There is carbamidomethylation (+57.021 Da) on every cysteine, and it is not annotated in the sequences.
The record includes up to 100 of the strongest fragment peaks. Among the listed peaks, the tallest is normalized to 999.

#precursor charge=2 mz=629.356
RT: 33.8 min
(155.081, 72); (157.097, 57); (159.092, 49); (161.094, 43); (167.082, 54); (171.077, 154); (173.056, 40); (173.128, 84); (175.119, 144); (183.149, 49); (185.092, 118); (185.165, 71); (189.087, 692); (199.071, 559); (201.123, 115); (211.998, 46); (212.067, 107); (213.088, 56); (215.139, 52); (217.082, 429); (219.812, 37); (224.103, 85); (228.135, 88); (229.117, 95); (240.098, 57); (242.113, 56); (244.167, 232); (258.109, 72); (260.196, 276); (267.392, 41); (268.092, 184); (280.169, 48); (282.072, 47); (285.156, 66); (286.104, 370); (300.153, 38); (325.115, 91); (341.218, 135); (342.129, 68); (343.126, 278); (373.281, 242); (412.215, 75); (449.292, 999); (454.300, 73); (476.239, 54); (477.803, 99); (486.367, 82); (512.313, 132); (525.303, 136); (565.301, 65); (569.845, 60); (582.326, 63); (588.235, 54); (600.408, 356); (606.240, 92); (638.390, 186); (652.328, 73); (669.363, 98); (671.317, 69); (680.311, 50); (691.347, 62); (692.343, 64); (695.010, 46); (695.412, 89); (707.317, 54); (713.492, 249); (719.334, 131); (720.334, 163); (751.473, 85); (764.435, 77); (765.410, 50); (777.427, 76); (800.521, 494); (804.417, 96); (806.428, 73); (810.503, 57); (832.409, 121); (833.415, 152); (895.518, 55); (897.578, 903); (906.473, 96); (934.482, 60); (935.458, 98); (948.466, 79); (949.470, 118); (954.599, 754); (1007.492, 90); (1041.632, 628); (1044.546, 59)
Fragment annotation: 155.081 = int GP, 157.097 = int PS-CO, 167.082 = int PS-H2O, 173.128 = int SL-CO, 185.092 = int PS, 189.087 = a2+, 199.071 = b2-H2O+, 201.123 = int SL, 217.082 = b2+, 224.103 = int SGP-H2O, 228.135 = int LN, 242.113 = int SGP, 260.196 = y2+, 286.104 = b3-H2O+, 341.218 = int LNI, 343.126 = b4-H2O+, 373.281 = y3+, 449.292 = y8++, 454.300 = int LNIL, 477.803 = y9++, 486.367 = y4+, 512.313 = y10-H2O++, 525.303 = int PSLNI, 600.408 = y5+, 638.390 = int PSLNIL, 713.492 = y6+, 800.521 = y7+, 897.578 = y8+, 954.599 = y9+, 1041.632 = y10+
Top candidate: DTSGPSLNILIK, probability 99%
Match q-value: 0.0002

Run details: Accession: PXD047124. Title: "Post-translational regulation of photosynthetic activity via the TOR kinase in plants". The biological source of the sample is Nicotiana benthamiana. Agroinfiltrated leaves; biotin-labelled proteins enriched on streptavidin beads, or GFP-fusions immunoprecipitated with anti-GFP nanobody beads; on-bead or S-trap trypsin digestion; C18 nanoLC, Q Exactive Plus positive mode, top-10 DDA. Protease used: trypsin. For these spectra the fragmentation method was HCD.